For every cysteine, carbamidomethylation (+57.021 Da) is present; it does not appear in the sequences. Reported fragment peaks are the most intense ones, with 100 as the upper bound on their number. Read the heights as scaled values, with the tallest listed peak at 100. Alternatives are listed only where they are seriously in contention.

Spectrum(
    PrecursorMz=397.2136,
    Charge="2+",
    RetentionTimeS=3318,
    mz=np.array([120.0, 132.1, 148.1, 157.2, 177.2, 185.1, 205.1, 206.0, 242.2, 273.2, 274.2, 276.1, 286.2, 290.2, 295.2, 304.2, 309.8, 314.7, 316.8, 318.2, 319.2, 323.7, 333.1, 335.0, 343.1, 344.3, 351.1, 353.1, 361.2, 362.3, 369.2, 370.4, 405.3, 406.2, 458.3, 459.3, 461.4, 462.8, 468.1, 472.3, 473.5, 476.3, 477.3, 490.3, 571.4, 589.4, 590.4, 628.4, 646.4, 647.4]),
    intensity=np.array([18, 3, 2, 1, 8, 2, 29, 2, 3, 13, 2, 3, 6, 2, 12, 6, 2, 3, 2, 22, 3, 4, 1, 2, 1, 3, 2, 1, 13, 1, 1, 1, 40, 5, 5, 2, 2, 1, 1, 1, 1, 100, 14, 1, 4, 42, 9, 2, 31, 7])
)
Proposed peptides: {"FGLATRE": "confident, 99%"}
Formula: C35H56N10O11
Mass error: -0.4 ppm
Source protein: Aspartic proteinase sxa1 (sxa1, P32834)
Position in protein: 190-196
Fragment ions: 148.1 y1 | 177.2 a2 | 205.1 b2 | 295.2 y5^2 | 304.2 y2 | 318.2 b3 | 361.2 a4 | 405.3 y3 | 406.2 y3 iso1 | 458.3 y4-18 | 476.3 y4 | 477.3 y4 iso1 | 571.4 y5-18 | 589.4 y5 | 590.4 y5 iso1 | 646.4 y6 | 647.4 y6 iso1

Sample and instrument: The analysed material came from Schizosaccharomyces pombe OY26. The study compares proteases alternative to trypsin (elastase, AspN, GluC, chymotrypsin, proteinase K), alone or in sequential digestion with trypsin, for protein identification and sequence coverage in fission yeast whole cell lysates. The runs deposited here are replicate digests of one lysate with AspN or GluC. Sample details: strain: oy26; material: whole cell lysate; extract: in-gel digest with GluC. Proteins were proteolysed with Glu-C. Instrument and fragmentation method: LTQ Orbitrap Elite, CID. Low-resolution MS/MS; allow 0.5 m/z on fragment masses.